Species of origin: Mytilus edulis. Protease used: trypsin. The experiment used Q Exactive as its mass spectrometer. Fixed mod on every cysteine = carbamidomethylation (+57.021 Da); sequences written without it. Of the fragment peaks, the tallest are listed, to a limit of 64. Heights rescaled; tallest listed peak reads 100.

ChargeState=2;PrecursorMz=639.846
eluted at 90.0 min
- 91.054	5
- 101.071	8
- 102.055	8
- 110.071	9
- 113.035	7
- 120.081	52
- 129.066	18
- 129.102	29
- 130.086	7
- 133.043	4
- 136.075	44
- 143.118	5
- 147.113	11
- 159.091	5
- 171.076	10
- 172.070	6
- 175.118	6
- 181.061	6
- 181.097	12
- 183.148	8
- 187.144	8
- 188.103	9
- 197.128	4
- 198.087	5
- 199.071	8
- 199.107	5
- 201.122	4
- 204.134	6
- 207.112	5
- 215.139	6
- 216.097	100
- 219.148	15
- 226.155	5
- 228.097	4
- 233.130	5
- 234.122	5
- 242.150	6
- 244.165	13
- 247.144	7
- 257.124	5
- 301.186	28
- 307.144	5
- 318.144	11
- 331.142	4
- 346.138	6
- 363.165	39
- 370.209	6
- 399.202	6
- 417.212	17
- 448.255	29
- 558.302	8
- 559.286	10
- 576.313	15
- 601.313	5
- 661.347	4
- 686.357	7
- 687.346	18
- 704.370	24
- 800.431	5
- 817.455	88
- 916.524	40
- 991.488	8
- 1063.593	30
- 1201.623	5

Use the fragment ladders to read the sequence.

The precursor at m/z 639.846, charge 2+, has a neutral mass of 1277.677 Da.

Take water plus a proton (19.018) as the start and read the y series from the C-terminus:
y1 147.113: +128.095 = K
y2 244.165: +97.052 = P
y3 301.186: +57.021 = G
y4 448.255: +147.069 = F
y5 576.313: +128.058 = Q
y6 704.370: +128.057 = Q
y7 817.455: +113.085 = L/I
y8 916.524: +99.069 = V
y9 1063.593: +147.069 = F
Subtracting the last y ion from MH+: 215.09 = a gap that could be N + T, or Q + S

Reading from the N-terminal end, the b series starts at a proton (1.007):
b2 216.097: +215.090 = a gap that could be N + T, or Q + S
b3 363.165: +147.068 = F

Combined: <gap 215.090>FVLQQFGPK. These steps give only the mass of each gap. L is written for L/I.

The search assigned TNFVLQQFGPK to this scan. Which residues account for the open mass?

215.090: TN, 215.091 by calculation
Whole peptide: calculated 1277.677 Da, measured 1277.677.

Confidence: very strong, 99%
What each peak is: 147.113 -> y1 +K; 244.165 -> y2 +P; 301.186 -> y3 +G; 448.255 -> y4 +F; 576.313 -> y5 +Q; 704.370 -> y6 +Q; 817.455 -> y7 +L; 916.524 -> y8 +V; 1063.593 -> y9 +F; 216.097 -> b2 +TN; 363.165 -> b3 +F; 129.102 -> y1-18; 130.086 -> y1-17; 226.155 -> y2-18; 559.286 -> y5-17; 687.346 -> y6-17; 800.431 -> y7-17; 198.087 -> b2-18; 199.071 -> b2-17; 346.138 -> b3-17; 188.103 -> a2; 219.148 -> int FV-28; 242.150 -> int LQ; 247.144 -> int FV; 257.124 -> int QQ; 370.209 -> int LQQ; 101.071 -> imm. Q; 120.081 -> imm. F